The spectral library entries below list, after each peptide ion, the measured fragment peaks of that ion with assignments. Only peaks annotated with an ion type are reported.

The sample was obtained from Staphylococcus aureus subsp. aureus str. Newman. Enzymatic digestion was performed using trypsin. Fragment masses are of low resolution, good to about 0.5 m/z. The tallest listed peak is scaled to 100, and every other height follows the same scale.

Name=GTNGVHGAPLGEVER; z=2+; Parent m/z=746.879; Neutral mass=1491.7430
{330.2, 5} <b4>
{403.3, 10} <y3>
{411.3, 6} <b5-H2O>
{533.0, 51} <y10(2+)>
{548.4, 9} <b6-H2O>
{549.3, 10} <b6-NH3>
{566.4, 24} <b6>
{623.4, 13} <b7>
{668.1, 15} <y13(2+)>
{676.3, 22} <b8-H2O>
{694.4, 33} <b8>
{702.5, 22} <y6>
{737.8, 91} <p-H2O(2+)>
{799.5, 100} <y7>
{800.5, 20} <y7 M+1>
{870.6, 14} <y8>
{871.6, 6} <y8 M+1>
{927.6, 91} <y9>
{928.6, 25} <y9 M+1>
{1047.7, 5} <y10-NH3>
{1064.7, 66} <y10>
{1065.7, 30} <y10 M+1>
{1318.8, 4} <b14>
//
How sure: firm, 99%

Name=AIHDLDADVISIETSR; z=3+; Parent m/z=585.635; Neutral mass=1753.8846
{363.2, 16} <y3>
{403.2, 23} <y7(2+)>
{475.8, 34} <b9(2+)>
{492.2, 83} <y4>
{567.0, 54} <b11-H2O(2+)>
{605.4, 38} <y5>
{623.4, 52} <b12-H2O(2+)>
{692.4, 100} <y6>
{747.3, 48} <b14(2+)>
{805.6, 22} <y7>
{851.4, 28} <b8>
{950.5, 80} <b9>
{1063.6, 12} <b10>
//
How sure: firm, 99%